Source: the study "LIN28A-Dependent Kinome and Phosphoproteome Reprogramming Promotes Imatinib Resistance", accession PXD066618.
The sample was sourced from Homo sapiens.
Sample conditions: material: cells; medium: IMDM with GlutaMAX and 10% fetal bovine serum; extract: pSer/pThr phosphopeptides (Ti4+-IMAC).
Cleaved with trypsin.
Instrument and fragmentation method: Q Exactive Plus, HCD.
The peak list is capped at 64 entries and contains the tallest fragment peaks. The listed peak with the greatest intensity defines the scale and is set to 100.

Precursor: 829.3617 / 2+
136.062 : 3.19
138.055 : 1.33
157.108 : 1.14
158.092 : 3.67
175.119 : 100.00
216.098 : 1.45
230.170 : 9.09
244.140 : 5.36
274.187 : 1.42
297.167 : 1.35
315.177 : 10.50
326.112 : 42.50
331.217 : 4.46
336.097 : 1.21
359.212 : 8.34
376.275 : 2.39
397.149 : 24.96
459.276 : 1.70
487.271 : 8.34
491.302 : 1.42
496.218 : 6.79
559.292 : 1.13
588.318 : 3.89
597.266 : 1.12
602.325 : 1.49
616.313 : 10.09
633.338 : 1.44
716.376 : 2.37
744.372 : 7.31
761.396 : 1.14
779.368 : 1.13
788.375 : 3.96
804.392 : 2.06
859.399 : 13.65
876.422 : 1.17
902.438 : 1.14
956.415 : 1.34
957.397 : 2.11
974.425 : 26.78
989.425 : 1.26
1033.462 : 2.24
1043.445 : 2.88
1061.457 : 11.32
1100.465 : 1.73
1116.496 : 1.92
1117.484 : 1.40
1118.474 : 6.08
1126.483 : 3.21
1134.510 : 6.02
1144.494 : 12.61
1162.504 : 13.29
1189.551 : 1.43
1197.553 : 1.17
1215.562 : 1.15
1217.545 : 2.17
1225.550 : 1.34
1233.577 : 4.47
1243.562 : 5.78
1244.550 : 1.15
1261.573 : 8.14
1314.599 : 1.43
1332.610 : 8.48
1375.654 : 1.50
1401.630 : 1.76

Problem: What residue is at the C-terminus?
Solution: Arginine, written R.

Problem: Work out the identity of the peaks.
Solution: 175.119 is y1; 326.112 is y2; 397.149 is y3; 496.218 is y4; 597.266 is y5; 359.212 is b1; 487.271 is b2; 616.313 is b3; 744.372 is b4; 859.399 is b5; 974.425 is b6; 1061.457 is b7; 1162.504 is b8; 1261.573 is b9; 1332.610 is b10; 157.108 is y1-H2O; 158.092 is y1-NH3; 956.415 is b6-H2O; 957.397 is b6-NH3; 1043.445 is b7-H2O; 1144.494 is b8-H2O; 1243.562 is b9-H2O; 1244.550 is b9-NH3; 1314.599 is b10-H2O; 331.217 is a1; 459.276 is a2; 588.318 is a3; 716.376 is a4; 1033.462 is a7; 1134.510 is a8; 1233.577 is a9; 230.170 is cleaved tag

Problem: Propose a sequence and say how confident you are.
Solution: (+229.16)-EQEQDDSTVAC(+47.98)R
Match probability: 90%
Other contenders: none

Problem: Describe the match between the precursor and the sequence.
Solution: The expected m/z is 829.3623, making the error -0.7 ppm.

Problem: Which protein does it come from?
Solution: Lysine-specific demethylase 3B (KDM3B, Q7LBC6), residues 927 to 938.

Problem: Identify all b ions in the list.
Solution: b1, b2, b3, b4, b5, b6, b7, b8, b9 and b10.